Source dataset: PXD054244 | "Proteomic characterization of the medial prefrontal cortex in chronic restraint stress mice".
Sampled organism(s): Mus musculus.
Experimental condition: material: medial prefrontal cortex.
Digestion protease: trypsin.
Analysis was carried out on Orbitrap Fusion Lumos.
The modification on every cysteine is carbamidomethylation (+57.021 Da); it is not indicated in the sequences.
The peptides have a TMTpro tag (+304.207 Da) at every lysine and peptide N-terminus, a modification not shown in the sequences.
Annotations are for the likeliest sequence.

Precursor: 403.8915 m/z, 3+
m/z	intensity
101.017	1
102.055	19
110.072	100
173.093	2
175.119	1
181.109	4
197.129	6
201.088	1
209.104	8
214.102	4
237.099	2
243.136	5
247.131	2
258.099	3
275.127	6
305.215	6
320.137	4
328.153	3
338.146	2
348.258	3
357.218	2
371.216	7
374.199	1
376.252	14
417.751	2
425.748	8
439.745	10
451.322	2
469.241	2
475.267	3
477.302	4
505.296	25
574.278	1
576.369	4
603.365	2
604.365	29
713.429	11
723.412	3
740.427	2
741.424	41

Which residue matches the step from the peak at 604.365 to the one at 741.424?
The residue matching the gap of 137.059 is histidine (H), residue mass 137.059.

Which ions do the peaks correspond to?
469.241  y4
376.252  b1 +A
505.296  b2 +E
604.365  b3 +V
741.424  b4 +H
371.216  b4(2+)
439.745  b5(2+) +H
475.267  b6(2+) +A
243.136  y2-H2O
723.412  b4-H2O
348.258  a1
477.302  a2
576.369  a3
713.429  a4
173.093  AE-CO internal
181.109  HA-CO internal
201.088  AE internal
209.104  HA internal
247.131  HH-CO internal
275.127  HH internal
320.137  HAE-H2O internal
338.146  HAE internal
102.055  Imm-E
110.072  Imm-H
305.215  intact tag

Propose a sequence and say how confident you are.
AEVHHAEL - near certain

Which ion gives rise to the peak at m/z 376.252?
Identity of m/z 376.252: b1 - the first residue (A), charge 1+.